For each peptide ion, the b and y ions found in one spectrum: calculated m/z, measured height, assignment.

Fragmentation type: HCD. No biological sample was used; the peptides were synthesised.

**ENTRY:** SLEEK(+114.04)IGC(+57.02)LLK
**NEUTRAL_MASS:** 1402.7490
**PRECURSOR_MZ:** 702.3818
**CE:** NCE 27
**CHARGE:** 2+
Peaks
mz:147.113 int:370 = y1+
mz:201.123 int:440 = b2+
mz:260.197 int:230 = y2+
mz:330.166 int:130 = b3+
mz:373.281 int:120 = y3+
mz:459.209 int:140 = b4+
mz:533.312 int:190 = y4+
mz:537.802 int:70 = y8++
mz:590.333 int:1000 = y5+
mz:602.324 int:520 = y9++
mz:658.866 int:110 = y10++
mz:701.346 int:310 = b5+
mz:703.417 int:830 = y6+
mz:814.430 int:410 = b6+
mz:871.452 int:110 = b7+
mz:945.555 int:430 = y7+
mz:1031.483 int:90 = b8+
mz:1074.598 int:520 = y8+
mz:1144.567 int:120 = b9+
mz:1203.640 int:530 = y9+
mz:1257.651 int:270 = b10+
END

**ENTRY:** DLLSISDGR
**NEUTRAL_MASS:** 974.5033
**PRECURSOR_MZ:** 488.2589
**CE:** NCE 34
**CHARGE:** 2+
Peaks
mz:175.119 int:30 = y1+
mz:229.118 int:530 = b2+
mz:232.140 int:430 = y2+
mz:342.202 int:70 = b3+
mz:347.167 int:40 = y3+
mz:429.234 int:30 = b4+
mz:434.199 int:270 = y4+
mz:547.283 int:280 = y5+
mz:634.315 int:1000 = y6+
mz:747.400 int:490 = y7+
END

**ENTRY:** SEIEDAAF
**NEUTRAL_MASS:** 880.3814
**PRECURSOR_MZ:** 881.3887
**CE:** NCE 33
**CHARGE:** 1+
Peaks
mz:166.086 int:70 = y1+
mz:217.082 int:1000 = b2+
mz:237.123 int:80 = y2+
mz:330.166 int:390 = b3+
mz:459.209 int:130 = b4+
mz:574.235 int:120 = b5+
mz:645.273 int:150 = b6+
END

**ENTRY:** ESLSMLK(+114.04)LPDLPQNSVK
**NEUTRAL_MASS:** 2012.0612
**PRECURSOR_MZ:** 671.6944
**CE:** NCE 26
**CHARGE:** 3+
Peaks
mz:147.113 int:90 = y1+
mz:217.082 int:80 = b2+
mz:246.181 int:30 = y2+
mz:330.166 int:40 = b3+
mz:333.213 int:10 = y3+
mz:336.687 int:210 = y6++
mz:393.229 int:40 = y7++
mz:417.198 int:30 = b4+
mz:447.256 int:30 = y4+
mz:499.269 int:790 = y9++
mz:508.776 int:20 = b8++
mz:548.238 int:30 = b5+
mz:555.811 int:170 = y10++
mz:557.302 int:20 = b9++
mz:575.315 int:40 = y5+
mz:661.323 int:70 = b6+
mz:672.367 int:990 = y6+
mz:676.880 int:180 = y11++
mz:733.422 int:280 = y12++
mz:785.452 int:180 = y7+
mz:798.943 int:120 = y13++
mz:842.459 int:250 = y14++
mz:884.451 int:30 = b15++
mz:899.001 int:80 = y15++
mz:900.479 int:150 = y8+
mz:903.460 int:80 = b7+
mz:942.517 int:30 = y16++
mz:997.531 int:1000 = y9+
mz:1016.544 int:100 = b8+
mz:1110.615 int:150 = y10+
END

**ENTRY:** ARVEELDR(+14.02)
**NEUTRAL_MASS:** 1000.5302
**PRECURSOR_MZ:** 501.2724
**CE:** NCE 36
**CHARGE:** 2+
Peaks
mz:189.135 int:1000 = y1+
mz:228.146 int:150 = b2+
mz:304.162 int:50 = y2+
mz:327.214 int:30 = b3+
mz:387.703 int:10 = y6++
mz:417.246 int:200 = y3+
mz:456.257 int:150 = b4+
mz:465.754 int:60 = y7++
mz:546.288 int:280 = y4+
mz:585.299 int:330 = b5+
mz:675.331 int:420 = y5+
mz:698.383 int:150 = b6+
mz:774.399 int:620 = y6+
mz:813.410 int:680 = b7+
END

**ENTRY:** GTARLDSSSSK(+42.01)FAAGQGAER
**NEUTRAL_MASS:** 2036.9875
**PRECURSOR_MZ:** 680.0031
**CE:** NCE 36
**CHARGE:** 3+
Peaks
mz:159.076 int:20 = b2+
mz:175.119 int:200 = y1+
mz:380.191 int:30 = y8++
mz:386.215 int:40 = b4+
mz:432.220 int:200 = y4+
mz:560.279 int:120 = y5+
mz:614.326 int:190 = b6+
mz:617.300 int:850 = y6+
mz:688.337 int:1000 = y7+
mz:701.358 int:80 = b7+
mz:759.374 int:1000 = y8+
mz:788.390 int:100 = b8+
mz:875.422 int:160 = b9+
mz:906.443 int:720 = y9+
mz:962.454 int:220 = b10+
mz:1076.548 int:50 = y10+
mz:1132.559 int:390 = b11+
END

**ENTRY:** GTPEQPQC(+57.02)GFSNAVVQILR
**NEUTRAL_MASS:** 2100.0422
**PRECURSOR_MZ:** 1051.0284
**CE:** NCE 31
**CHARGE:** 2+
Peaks
mz:159.076 int:20 = b2+
mz:175.119 int:170 = y1+
mz:256.129 int:10 = b3+
mz:288.203 int:130 = y2+
mz:385.172 int:60 = b4+
mz:401.287 int:100 = y3+
mz:513.230 int:80 = b5+
mz:529.346 int:220 = y4+
mz:610.283 int:10 = b6+
mz:628.414 int:220 = y5+
mz:682.361 int:20 = y12++
mz:727.482 int:110 = y6+
mz:794.917 int:450 = y14++
mz:798.520 int:100 = y7+
mz:858.946 int:40 = y15++
mz:912.562 int:100 = y8+
mz:971.994 int:230 = y17++
mz:999.595 int:260 = y9+
mz:1203.684 int:300 = y11+
mz:1363.715 int:300 = y12+
mz:1491.774 int:90 = y13+
mz:1588.826 int:1000 = y14+
mz:1716.885 int:40 = y15+
mz:1845.928 int:30 = y16+
END